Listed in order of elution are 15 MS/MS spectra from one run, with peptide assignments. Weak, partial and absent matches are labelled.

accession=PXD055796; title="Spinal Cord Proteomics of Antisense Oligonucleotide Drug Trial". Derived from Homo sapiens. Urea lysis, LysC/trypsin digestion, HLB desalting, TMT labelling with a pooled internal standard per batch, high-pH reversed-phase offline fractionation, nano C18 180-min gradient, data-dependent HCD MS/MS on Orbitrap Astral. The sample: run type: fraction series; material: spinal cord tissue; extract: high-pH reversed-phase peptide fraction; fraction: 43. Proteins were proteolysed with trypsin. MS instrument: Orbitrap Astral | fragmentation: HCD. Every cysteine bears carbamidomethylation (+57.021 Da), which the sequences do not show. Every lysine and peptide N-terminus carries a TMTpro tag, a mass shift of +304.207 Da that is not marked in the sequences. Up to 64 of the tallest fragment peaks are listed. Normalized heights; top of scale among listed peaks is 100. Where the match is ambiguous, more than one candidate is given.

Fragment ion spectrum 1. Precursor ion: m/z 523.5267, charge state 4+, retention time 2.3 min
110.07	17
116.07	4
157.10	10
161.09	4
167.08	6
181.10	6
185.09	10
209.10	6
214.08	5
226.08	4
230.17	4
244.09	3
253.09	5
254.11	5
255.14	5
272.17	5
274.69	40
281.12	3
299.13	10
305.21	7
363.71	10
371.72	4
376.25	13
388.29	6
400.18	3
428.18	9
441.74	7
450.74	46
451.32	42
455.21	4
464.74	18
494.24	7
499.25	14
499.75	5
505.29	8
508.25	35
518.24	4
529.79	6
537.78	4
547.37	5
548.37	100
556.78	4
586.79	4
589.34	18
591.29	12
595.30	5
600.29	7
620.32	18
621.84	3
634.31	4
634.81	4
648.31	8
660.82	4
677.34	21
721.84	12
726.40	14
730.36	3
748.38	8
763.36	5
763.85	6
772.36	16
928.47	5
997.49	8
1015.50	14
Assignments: 451.32 y1+, 548.37 y2+, 274.69 y2++, 621.84 y9++, 376.25 b1+, 505.29 b2+, 620.32 b3+, 677.34 b4+, 748.38 b5+, 1015.50 b8+, 529.79 y7-H2O++, 730.36 b5-H2O+, 928.47 b7-H2O+, 997.49 b8-H2O+, 157.10 int PS-CO, 167.08 int PS(-18.01), 185.09 int PS, 226.08 int NE-H2O, 244.09 int NE, 254.11 int S(-18.01)PS, 281.12 int PSN-H2O, 299.13 int PSN, 428.18 int PSNE, 305.21 whole tag
Interpretation: AEDGATPS(-18.01)PSNETPK
Confidence: about even
Competing matches: AEDGAT(-18.01)PSPSNETPK (about even)
Measured neutral mass: 2090.078 Da

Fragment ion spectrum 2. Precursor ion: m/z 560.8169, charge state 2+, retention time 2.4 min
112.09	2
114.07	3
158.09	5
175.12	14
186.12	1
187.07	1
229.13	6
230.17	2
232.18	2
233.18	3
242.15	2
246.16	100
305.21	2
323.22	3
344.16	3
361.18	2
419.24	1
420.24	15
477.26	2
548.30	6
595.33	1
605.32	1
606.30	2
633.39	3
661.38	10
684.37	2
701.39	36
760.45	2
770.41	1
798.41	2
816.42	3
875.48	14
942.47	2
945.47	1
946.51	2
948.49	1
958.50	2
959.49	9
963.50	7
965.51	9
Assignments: 175.12 y1+, 246.16 y2+, 361.18 y3+, 701.39 y7+, 420.24 b1+, 477.26 b2+, 548.30 b3+, 661.38 b4+, 760.45 b5+, 875.48 b6+, 946.51 b7+, 158.09 y1-NH3+, 229.13 y2-NH3+, 344.16 y3-NH3+, 684.37 y7-NH3+, 633.39 a4+, 187.07 int DA, 242.15 int GAL, 112.09 imm R-NH3, 305.21 whole tag
Interpretation: N(+0.98)GALVDAR
Confidence: almost certain
Competing matches: n/a
Precursor mass error: -1.5 ppm; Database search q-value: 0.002; Measured neutral mass: 1119.619 Da

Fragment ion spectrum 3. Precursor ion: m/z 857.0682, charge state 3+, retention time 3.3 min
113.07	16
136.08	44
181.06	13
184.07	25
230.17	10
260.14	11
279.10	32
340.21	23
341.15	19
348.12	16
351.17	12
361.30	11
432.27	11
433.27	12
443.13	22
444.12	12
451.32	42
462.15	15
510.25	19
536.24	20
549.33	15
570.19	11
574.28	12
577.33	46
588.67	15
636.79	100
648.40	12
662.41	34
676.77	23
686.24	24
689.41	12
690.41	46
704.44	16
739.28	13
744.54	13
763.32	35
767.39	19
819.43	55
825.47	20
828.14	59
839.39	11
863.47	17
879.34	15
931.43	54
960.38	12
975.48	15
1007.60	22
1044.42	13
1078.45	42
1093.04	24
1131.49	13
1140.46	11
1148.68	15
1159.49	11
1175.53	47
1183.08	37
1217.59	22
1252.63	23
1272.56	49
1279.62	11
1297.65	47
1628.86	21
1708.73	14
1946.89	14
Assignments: 763.32 y6+, 1078.45 y9+, 1175.53 y10+, 1272.56 y11+, 636.79 y11++, 433.27 b1+, 577.33 b3+, 690.41 b4+, 1297.65 b9+, 960.38 y8-NH3+, 1279.62 b9-H2O+, 549.33 a3+, 136.08 imm Y
Interpretation: QSGLYDSQNPPTVN(+0.98)NCAQDR
Confidence: more likely than not
Competing matches: n/a
Measured neutral mass: 2568.183 Da

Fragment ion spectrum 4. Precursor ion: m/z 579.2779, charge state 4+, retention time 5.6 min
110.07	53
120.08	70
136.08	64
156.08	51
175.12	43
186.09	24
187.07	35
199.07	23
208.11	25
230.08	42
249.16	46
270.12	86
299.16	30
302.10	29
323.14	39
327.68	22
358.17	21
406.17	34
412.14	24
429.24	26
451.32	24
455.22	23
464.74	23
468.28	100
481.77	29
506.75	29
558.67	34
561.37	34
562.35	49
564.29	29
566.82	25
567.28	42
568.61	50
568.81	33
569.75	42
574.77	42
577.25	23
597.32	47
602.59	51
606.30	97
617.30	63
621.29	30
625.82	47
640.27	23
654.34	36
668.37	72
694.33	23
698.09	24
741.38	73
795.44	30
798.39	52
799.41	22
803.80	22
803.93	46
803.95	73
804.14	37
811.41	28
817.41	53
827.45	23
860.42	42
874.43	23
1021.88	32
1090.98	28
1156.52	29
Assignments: 156.08 y1+, 270.12 y2+, 617.30 y5+, 817.41 y7+, 694.33 y14++, 468.28 b1+, 597.32 b2+, 654.34 b3+, 741.38 b4+, 798.39 b5+, 1156.52 b9+, 323.14 y3-H2O+, 799.41 y7-H2O+, 464.74 y8-NH3++, 574.77 precursor-H2O++++, 186.09 int GGA, 230.08 int DGG, 302.10 int GED, 358.17 int AAQS, 110.07 imm H, 136.08 imm Y
Interpretation: YEGSGEDGGAAAQSLYIANH
Confidence: almost certain
Competing matches: n/a
Precursor mass error: -0.4 ppm; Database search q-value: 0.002; Measured neutral mass: 2313.082 Da

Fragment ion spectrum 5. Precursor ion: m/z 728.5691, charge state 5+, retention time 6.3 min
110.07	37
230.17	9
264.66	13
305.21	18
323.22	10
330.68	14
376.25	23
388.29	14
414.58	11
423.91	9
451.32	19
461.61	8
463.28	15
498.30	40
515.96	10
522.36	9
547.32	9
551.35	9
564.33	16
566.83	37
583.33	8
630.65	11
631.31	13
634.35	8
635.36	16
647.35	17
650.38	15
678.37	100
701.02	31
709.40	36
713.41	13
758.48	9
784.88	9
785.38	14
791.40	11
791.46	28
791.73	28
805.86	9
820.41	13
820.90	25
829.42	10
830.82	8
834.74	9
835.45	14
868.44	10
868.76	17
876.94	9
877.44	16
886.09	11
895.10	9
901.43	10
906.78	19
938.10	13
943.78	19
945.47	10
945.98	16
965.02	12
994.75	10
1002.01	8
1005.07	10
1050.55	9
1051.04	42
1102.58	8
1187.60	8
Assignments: 451.32 y1+, 522.36 y2+, 647.35 y8++, 784.88 y10++, 820.41 y11++, 876.94 y12++, 945.47 y13++, 630.65 y13+++, 1002.01 y14++, 1050.55 y15++, 791.40 y18+++, 376.25 b1+, 463.28 b2+, 564.33 b3+, 678.37 b4+, 791.46 b5+, 868.44 y12-NH3++, 650.38 a4+, 110.07 imm H, 305.21 whole tag, 785.38 y10++ M+1, 791.73 y18+++ M+1, 877.44 y12++ M+1, 945.98 y13++ M+1
Interpretation: ASTNIQDTEGNTPLHLACDEERVEEAK via the M+3 peak
Confidence: almost certain
Competing matches: n/a
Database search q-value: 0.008; Measured neutral mass: 3637.809 Da (M+3 peak)

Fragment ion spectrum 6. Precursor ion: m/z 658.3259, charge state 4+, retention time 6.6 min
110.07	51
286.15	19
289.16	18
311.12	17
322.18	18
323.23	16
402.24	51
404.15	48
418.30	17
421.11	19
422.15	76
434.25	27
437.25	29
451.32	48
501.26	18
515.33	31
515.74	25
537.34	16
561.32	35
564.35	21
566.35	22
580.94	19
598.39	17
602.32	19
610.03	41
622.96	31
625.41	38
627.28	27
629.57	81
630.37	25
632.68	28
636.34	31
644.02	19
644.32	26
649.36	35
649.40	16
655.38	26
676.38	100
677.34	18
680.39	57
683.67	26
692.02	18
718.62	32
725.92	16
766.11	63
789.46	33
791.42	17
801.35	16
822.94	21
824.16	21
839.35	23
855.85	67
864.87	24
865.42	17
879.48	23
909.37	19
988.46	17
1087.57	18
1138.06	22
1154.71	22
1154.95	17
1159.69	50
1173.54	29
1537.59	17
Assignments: 402.24 y3+, 515.33 y4+, 988.46 y8+, 1173.54 y10+, 434.25 b1+, 676.38 b3+, 789.46 b4+, 286.15 y2-NH3+, 855.85 y14-NH3++, 110.07 imm H
Interpretation: EIELLCQEHGQENDDLVQR via the M+1 peak
Confidence: more likely than not
Competing matches: n/a
Measured neutral mass: 2629.274 Da (M+1 peak)

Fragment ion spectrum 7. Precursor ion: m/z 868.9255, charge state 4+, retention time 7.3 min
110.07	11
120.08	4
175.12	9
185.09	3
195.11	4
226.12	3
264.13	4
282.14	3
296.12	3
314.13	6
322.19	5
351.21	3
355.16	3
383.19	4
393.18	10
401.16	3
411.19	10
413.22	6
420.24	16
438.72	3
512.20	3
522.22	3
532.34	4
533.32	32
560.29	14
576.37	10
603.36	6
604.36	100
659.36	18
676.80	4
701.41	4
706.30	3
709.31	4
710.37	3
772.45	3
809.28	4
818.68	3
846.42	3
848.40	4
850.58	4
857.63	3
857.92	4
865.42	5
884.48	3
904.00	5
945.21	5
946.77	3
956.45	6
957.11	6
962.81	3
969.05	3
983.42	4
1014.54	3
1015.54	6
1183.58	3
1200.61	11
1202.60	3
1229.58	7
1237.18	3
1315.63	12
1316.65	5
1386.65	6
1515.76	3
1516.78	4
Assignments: 175.12 y1+, 413.22 y3+, 560.29 y4+, 659.36 y5+, 772.45 y6+, 1200.61 y10+, 1315.63 y11+, 1515.76 y13+, 956.45 y25+++, 420.24 b1+, 533.32 b2+, 604.36 b3+, 701.41 b4+, 1014.54 b7+, 1183.58 y10-NH3+, 576.37 a3+, 185.09 int PS, 195.11 int PP, 264.13 int PPS-H2O, 282.14 int PPS, 296.12 int PSE-H2O, 314.13 int PSE, 401.16 int SEPS, 411.19 int PPSE, 110.07 imm H, 120.08 imm F, 1015.54 b7+ M+1
Interpretation: DLAPPSEPSESFQEHTVDGENQIVFTHR via the M+2 peak
Confidence: highly likely
Competing matches: n/a
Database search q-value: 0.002; Measured neutral mass: 3471.673 Da (M+2 peak)

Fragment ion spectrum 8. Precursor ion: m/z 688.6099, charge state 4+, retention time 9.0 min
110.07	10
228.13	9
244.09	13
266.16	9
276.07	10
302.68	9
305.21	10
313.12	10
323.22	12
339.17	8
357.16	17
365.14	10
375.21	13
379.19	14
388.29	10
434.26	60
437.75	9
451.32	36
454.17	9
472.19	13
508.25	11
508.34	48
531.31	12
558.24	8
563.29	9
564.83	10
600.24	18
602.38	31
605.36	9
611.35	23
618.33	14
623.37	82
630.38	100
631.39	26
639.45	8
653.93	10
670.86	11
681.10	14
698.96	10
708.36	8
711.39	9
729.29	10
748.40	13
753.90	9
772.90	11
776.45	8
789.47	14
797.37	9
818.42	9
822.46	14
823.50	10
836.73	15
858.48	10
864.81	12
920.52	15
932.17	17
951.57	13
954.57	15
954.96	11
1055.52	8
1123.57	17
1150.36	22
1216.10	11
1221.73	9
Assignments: 451.32 y1+, 508.34 y2+, 623.37 y3+, 823.50 y5+, 434.26 b1+, 531.31 b2+, 630.38 b3+, 858.48 b5+, 605.36 y3-H2O+, 602.38 a3+, 357.16 int PMQ, 472.19 int PMQD, 600.24 int PMQDQ, 729.29 int PMQDQE, 305.21 whole tag
Interpretation: EPVPMQDQEQVLNDTVDGK via the M+1 peak
Confidence: highly likely
Competing matches: n/a
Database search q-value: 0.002; Measured neutral mass: 2750.410 Da (M+1 peak)

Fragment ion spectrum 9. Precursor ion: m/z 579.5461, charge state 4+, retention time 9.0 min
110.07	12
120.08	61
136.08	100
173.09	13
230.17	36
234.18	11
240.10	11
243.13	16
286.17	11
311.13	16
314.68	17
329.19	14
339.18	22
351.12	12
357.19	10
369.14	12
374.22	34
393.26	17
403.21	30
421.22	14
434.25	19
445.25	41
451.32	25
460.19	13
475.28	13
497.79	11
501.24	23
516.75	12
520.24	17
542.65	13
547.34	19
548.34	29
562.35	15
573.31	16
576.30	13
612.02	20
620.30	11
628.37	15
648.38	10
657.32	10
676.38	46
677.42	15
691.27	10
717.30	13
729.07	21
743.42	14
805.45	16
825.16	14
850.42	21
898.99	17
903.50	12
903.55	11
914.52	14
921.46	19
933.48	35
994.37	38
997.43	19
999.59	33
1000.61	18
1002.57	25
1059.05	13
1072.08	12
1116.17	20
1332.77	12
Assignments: 374.22 y4+, 445.25 y5+, 573.31 y6+, 850.42 y9+, 921.46 y10+, 434.25 b1+, 547.34 b2+, 676.38 b3+, 933.48 b5+, 357.19 y4-NH3+, 516.75 y11-H2O++, 648.38 a3+, 120.08 imm F, 136.08 imm Y, 548.34 b2+ M+1
Interpretation: ELEEQFALEAGGYQAGAAR via the M+1 peak
Confidence: almost certain
Competing matches: n/a
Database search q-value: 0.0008; Measured neutral mass: 2314.155 Da (M+1 peak)

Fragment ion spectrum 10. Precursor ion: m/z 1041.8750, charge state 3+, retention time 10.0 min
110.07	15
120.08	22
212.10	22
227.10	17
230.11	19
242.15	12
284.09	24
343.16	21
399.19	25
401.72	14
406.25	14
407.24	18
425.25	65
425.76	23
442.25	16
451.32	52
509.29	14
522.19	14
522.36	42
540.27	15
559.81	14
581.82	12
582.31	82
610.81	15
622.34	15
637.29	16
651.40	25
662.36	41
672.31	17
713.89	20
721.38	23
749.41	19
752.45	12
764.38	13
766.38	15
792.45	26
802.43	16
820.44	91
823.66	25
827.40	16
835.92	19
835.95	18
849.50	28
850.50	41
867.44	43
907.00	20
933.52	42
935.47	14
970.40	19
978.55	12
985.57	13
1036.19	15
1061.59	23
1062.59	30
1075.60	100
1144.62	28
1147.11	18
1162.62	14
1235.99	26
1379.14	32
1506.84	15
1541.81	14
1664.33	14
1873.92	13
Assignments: 451.32 y1+, 522.36 y2+, 651.40 y3+, 752.45 y4+, 849.50 y5+, 425.25 y5++, 978.55 y6+, 1075.60 y7+, 662.36 b3+, 749.41 b4+, 820.44 b5+, 933.52 b6+, 1061.59 b7+, 1162.62 b8+, 802.43 b5-H2O+, 1144.62 b8-H2O+, 343.16 int DLN, 399.19 int PTEA, 850.50 y5+ M+1, 1062.59 b7+ M+1
Interpretation: EVESALQTVDLNEGDAAPEPTEAK via the M+2 peak
Confidence: highly likely
Competing matches: EVESALQTVDLN(+0.98)EGDAAPEPTEAK via the M+1 peak (less likely)
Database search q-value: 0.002; Measured neutral mass: 3122.603 Da (M+2 peak)

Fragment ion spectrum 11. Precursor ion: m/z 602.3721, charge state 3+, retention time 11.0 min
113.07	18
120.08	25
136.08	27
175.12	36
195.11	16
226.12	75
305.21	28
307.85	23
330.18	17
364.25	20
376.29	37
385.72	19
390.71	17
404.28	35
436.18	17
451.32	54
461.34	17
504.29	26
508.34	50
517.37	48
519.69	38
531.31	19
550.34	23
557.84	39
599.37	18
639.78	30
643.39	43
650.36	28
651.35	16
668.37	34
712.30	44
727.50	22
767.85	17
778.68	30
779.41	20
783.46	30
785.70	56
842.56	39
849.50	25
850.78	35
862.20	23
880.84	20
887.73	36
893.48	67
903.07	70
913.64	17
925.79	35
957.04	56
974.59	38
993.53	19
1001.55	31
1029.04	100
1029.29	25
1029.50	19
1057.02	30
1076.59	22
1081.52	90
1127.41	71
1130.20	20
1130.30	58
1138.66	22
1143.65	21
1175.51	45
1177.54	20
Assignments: 451.32 y1+, 508.34 y2+, 668.37 y3+, 893.48 y5+, 404.28 b1+, 517.37 b2+, 727.50 b4+, 650.36 y3-H2O+, 779.41 y4-NH3+, 376.29 a1+, 305.21 whole tag
Interpretation: VIPLAIPQCGK via the M+1 peak
Confidence: almost certain
Competing matches: n/a
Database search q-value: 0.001; Measured neutral mass: 1804.094 Da (M+1 peak)

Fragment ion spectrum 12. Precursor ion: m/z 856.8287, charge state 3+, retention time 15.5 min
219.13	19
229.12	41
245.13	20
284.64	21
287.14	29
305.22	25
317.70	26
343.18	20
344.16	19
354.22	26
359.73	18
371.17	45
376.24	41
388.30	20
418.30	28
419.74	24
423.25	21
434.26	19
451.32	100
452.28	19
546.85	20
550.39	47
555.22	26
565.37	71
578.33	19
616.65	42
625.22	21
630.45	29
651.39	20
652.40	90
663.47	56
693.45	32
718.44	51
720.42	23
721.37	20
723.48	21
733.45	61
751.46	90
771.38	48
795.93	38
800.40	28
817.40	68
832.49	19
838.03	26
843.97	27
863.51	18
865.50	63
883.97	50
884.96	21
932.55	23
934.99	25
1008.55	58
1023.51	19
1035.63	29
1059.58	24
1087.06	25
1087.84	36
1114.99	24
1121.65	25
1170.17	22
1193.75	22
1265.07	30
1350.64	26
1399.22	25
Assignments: 451.32 y1+, 550.39 y2+, 663.47 y3+, 1035.63 y7+, 452.28 b1+, 565.37 b2+, 652.40 b3+, 751.46 b4+, 1008.55 b6+, 733.45 b4-H2O+, 371.17 int PCI, 305.22 whole tag
Interpretation: FLSVPCILGQNGISDLVK
Confidence: almost certain
Competing matches: n/a
Precursor mass error: +0.0 ppm; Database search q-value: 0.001; Measured neutral mass: 2567.464 Da

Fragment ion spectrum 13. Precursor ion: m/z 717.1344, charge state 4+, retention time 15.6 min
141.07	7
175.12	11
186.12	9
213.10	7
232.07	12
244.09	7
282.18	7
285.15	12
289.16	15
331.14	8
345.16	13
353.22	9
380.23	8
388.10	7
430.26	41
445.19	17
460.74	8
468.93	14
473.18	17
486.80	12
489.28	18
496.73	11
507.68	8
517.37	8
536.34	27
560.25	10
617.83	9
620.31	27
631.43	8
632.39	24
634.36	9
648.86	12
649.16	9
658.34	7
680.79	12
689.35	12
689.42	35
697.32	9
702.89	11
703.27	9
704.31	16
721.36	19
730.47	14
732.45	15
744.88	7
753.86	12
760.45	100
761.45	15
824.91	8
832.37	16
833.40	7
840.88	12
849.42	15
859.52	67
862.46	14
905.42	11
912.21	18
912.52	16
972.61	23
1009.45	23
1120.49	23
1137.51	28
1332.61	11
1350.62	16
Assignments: 175.12 y1+, 289.16 y2+, 489.28 y4+, 620.31 y5+, 721.36 y6+, 849.42 y7+, 1009.45 y8+, 1137.51 y9+, 1350.62 y12+, 840.88 y15++, 517.37 b2+, 632.39 b3+, 689.42 b4+, 760.45 b5+, 859.52 b6+, 972.61 b7+, 496.73 y8-NH3++, 1120.49 y9-NH3+, 560.25 y9-H2O++, 1332.61 y12-H2O+, 832.37 y15-NH3++, 732.45 a5+, 232.07 int CA, 244.09 int DGA, 285.15 int GVQ, 331.14 int CAV, 345.16 int LCA, 445.19 int GVQC
Interpretation: VLDGAVLVLCAVGGVQCQTMTVNR via the M+1 peak
Confidence: almost certain
Competing matches: n/a
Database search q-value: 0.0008; Measured neutral mass: 2864.508 Da (M+1 peak)

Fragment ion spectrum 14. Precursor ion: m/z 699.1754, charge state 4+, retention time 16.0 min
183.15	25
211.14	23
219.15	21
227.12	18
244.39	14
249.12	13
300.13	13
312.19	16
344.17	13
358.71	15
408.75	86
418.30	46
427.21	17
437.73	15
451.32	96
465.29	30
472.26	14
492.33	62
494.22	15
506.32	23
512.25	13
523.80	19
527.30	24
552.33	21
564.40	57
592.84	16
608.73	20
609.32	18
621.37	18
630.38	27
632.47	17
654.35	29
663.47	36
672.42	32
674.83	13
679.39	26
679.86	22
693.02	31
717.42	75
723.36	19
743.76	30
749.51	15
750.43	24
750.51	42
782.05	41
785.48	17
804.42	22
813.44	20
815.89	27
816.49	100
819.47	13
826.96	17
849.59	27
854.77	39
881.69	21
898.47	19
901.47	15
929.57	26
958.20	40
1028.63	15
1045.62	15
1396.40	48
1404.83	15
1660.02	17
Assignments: 451.32 y1+, 564.40 y2+, 663.47 y3+, 750.51 y4+, 418.30 b1+, 717.42 b4+, 816.49 b5+, 929.57 b6+, 1028.63 b7+, 300.13 int NGQ, 312.19 int TLP, 427.21 int PLTD, 654.35 int PLTDQV
Interpretation: LNGQVLVFTLPLTDQVSVIK via the M+1 peak
Confidence: almost certain
Competing matches: n/a
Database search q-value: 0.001; Measured neutral mass: 2792.672 Da (M+1 peak)

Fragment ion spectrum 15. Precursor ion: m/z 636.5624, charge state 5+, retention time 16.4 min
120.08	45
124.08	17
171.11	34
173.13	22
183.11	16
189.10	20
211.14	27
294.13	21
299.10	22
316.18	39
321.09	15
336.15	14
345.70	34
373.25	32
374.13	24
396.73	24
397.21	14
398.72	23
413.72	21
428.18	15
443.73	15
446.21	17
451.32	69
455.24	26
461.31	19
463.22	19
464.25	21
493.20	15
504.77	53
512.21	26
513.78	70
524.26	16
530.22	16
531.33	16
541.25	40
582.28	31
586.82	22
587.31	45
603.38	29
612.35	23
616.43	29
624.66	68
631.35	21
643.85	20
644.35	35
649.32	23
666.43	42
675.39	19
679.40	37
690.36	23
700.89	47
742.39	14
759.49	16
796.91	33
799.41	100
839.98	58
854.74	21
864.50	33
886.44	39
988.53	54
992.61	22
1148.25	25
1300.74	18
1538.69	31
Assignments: 451.32 y1+, 679.40 y4+, 992.61 y7+, 413.72 b5++, 464.25 b6++, 513.78 b7++, 587.31 b8++, 643.85 b9++, 988.53 b15++, 455.24 b6-H2O++, 504.77 b7-H2O++, 463.22 int LFSD, 120.08 imm F, 644.35 b9++ M+1
Interpretation: ESHPATVFILFSDLNPLVTLGGNK via the M+1 peak
Confidence: highly likely
Competing matches: n/a
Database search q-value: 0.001; Measured neutral mass: 3177.776 Da (M+1 peak)